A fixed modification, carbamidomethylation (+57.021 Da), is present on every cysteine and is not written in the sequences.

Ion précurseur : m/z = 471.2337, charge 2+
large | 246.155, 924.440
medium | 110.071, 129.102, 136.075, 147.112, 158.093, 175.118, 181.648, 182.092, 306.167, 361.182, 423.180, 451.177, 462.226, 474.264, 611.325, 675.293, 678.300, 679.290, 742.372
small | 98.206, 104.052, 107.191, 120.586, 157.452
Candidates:
#1 QAMHLDAR [0.99]
Modifications: none
Elemental formula: C38H64N14O12S
Calculated mass: 940.4549 Da
Matched intensity: 65%
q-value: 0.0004
From protein: Regulator of nonsense transcripts 2 (UPF2, Q9HAU5)
Interpreted peaks: Imm-M 104.052, Imm-H 110.071, y1-NH3+ 158.093, y1+ 175.118, b2-H2O+ 182.092, y2+ 246.155, y5++ 306.167, y3+ 361.182, b4-NH3+ 451.177, prec-H2O++ 462.226, y4+ 474.264, y5+ 611.325, b6-H2O+ 678.300, b6-NH3+ 679.290

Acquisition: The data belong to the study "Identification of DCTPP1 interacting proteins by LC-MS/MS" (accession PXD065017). Source species: Homo sapiens. The digestion used trypsin. Data acquired on Orbitrap Eclipse. The software merged each recognised isotope cluster into one peak at charge 1.